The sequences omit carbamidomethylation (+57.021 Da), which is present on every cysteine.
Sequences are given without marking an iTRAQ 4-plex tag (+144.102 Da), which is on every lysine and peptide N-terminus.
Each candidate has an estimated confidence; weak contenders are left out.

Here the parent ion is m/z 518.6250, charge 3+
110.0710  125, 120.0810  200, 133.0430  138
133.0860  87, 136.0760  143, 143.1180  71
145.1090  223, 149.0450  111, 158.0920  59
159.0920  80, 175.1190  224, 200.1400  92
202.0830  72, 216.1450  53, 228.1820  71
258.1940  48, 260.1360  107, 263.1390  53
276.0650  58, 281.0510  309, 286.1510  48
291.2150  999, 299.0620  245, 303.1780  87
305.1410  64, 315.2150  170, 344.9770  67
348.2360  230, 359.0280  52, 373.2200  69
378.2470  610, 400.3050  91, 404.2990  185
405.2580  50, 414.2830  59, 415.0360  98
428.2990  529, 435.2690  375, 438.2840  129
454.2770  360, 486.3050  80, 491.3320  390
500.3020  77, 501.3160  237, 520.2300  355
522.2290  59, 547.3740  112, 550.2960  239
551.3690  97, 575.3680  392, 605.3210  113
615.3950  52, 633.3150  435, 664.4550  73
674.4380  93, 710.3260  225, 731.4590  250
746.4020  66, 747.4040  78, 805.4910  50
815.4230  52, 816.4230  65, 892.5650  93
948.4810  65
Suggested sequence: AVLFVGLCDSGK (99%)
Elemental formula: C64[13C]6H116N16[15N]2O19S | Monoisotopic mass: 1552.8527 Da | Share of listed intensity explained: 41% | Organism: Mus musculus
Assigned peaks:
m/z 291.22: y1+
m/z 428.30: b3+
m/z 575.37: b4+
m/z 435.27: y3+
m/z 731.46: b6+
m/z 550.30: y4+
m/z 348.24: y2+
m/z 710.33: y5+
m/z 145.11: intact tag
m/z 120.08: immonium F
m/z 315.22: b2+
m/z 133.04: immonium C(cam)
m/z 547.37: a4+
m/z 674.44: b5+
m/z 400.31: a3+
m/z 216.15: b1+

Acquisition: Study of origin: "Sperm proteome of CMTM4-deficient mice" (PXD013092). Organism: Mus musculus. Digestion protease: trypsin. Instrument for these spectra: Q Exactive.